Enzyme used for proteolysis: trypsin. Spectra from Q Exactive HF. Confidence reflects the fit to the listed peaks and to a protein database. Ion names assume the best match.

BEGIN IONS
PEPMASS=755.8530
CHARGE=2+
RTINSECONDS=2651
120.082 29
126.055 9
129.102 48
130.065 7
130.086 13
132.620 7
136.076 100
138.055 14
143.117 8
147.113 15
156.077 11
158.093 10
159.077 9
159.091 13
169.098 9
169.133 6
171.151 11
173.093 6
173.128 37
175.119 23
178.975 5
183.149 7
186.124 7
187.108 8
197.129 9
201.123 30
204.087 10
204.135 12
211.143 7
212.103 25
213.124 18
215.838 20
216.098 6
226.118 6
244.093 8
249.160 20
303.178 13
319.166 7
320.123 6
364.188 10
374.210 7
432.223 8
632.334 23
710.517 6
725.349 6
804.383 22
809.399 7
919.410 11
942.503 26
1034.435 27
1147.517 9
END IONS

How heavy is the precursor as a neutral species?
Neutral mass = 2 × (m/z − 1.00728) = 1509.691 Da.

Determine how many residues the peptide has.
Number of residues: 13.

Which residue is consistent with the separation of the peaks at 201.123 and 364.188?
The gap equals 163.065 and corresponds to tyrosine (Y), which has a residue mass of 163.063.

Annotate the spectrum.
Y immonium = 136.076; a2 = 173.128; b2 = 201.123; y9 = 1034.435; y1 = 175.119; y5 = 632.334; y7 = 804.383; y2 = 303.178; y8 = 919.410; y1-NH3 = 158.093; b3 = 364.188; y10 = 1147.517; y3 = 432.223

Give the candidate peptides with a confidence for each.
{"SLYLDDGDSIEQR": "99%"}

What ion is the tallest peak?
The annotation at m/z 136.076 is Y immonium, which stands for the immonium ion of tyrosine.

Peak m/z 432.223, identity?
The identity of the m/z 432.223 peak is y3: the last 3 residues (EQR), charge 1+.

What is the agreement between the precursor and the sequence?
From the calculated m/z, 755.8546, an error of -2.2 ppm follows.

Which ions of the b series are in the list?
b2 and b3.